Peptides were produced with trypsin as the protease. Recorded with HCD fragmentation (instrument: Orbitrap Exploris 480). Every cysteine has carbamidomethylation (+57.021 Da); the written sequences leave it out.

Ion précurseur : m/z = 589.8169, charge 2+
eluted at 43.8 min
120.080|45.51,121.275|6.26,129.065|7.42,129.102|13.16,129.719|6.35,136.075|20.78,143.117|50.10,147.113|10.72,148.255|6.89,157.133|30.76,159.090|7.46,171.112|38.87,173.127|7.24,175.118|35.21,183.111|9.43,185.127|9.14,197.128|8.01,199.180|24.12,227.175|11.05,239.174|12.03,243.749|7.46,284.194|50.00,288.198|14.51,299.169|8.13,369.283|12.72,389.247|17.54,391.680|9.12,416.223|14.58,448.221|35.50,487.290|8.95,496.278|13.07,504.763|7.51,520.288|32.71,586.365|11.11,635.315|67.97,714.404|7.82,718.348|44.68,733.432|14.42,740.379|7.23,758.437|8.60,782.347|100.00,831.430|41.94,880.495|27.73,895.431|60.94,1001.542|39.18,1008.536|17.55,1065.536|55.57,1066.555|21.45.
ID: IGLLM[Oxidation]DMTLR
Conf.: almost certain
Elemental formula: C50H91N13O15S2 | Precursor error: -0.6 ppm | Explained intensity: 67% | Cleavages seen: 9 of 9 | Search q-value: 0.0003 | Neutral mass: 1177.619 Da | Order not fixed by the main ion series: none
Assignments:
  175.12 y1
  288.20 y2
  389.25 y3
  520.29 y4
  635.32 y5
  782.35 y6
  391.68 y6++
  895.43 y7
  448.22 y7++
  504.76 y8++
  1065.54 y9
  171.11 b2
  284.19 b3
  718.35 y6-CH4SO
  831.43 y7-CH4SO
  416.22 y7-CH4SO++
  1001.54 y9-CH4SO
  143.12 a2
  199.18 int(LL-CO)
  227.18 int(LL)